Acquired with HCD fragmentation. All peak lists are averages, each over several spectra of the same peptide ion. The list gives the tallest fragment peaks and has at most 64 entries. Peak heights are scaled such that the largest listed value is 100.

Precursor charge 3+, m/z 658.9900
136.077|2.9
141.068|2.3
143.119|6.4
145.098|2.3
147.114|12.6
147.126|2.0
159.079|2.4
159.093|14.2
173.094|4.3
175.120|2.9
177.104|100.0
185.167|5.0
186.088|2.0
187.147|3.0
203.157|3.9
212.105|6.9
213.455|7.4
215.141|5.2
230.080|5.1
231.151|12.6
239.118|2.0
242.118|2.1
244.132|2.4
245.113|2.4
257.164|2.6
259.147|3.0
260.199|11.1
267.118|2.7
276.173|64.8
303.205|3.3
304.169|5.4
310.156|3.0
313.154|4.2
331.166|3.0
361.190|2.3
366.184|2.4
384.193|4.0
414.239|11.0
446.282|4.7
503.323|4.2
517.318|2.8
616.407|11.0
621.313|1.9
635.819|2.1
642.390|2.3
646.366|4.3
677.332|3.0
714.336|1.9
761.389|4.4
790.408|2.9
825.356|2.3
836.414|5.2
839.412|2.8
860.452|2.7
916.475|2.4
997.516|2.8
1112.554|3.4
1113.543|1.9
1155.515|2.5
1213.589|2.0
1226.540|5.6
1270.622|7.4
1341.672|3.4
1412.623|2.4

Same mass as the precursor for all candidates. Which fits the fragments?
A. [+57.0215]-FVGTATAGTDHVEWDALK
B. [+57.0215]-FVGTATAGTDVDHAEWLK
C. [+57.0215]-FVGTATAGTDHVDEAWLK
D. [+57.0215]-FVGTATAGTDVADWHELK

It's C: [+57.0215]-FVGTATAGTDHVDEAWLK.

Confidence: near certain, 99%
Peak labels: 177.104: a1, 276.173: a2, 159.093: immonium W, 147.114: y1, 260.199: y2, 1270.622: y11, 304.169: b2, 836.414: y16^2, 446.282: y3, 761.389: y6, 646.366: y5, 173.094: internal TA, 1341.672: y12, 1112.554: y9, 331.166: internal GTAT, 517.318: y4, 997.516: y8, 860.452: y7, 159.079: internal GT, 244.132: internal ATA, 361.190: b3, 141.068: internal GT-H2O, 145.098: internal TA-CO, 635.819: y11^2, 1213.589: y10, 1113.543: y9 M+1